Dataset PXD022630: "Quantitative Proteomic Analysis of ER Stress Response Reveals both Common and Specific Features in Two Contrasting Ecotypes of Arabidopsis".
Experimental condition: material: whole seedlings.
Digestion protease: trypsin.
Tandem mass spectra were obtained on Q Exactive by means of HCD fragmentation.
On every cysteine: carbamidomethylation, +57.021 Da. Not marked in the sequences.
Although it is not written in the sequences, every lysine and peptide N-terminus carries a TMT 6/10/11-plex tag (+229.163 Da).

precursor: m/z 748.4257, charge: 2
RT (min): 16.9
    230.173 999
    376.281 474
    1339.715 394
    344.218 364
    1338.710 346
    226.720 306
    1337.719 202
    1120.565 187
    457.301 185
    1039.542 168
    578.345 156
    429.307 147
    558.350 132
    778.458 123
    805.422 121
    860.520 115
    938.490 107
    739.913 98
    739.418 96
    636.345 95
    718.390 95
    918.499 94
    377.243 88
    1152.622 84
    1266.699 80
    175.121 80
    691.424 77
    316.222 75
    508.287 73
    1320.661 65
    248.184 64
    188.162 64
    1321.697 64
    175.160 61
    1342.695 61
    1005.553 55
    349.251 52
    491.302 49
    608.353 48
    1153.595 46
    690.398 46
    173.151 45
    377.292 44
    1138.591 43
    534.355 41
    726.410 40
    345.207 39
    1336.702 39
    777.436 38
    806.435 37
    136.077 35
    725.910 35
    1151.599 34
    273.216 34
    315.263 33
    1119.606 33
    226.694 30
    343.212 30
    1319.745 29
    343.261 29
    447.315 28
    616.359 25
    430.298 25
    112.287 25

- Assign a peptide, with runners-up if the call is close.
  NITCSLSDK
ID confidence: 0.99

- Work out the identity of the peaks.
  230.173: intact tag | 316.222: a1 | 344.218: b1 | 376.281: y1 | 429.307: a2 | 457.301: b2 | 491.302: y2 | 558.350: b3 | 578.345: y3 | 690.398: a4 | 691.424: y4 | 718.390: b4 | 739.418: p-H2O²⁺ | 739.913: p-NH3²⁺ | 778.458: y5 | 805.422: b5 | 806.435: b5 M+1 | 918.499: b6 | 938.490: y6 | 1005.553: b7 | 1039.542: y7 | 1120.565: b8 | 1152.622: y8

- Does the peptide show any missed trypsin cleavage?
  No site was missed.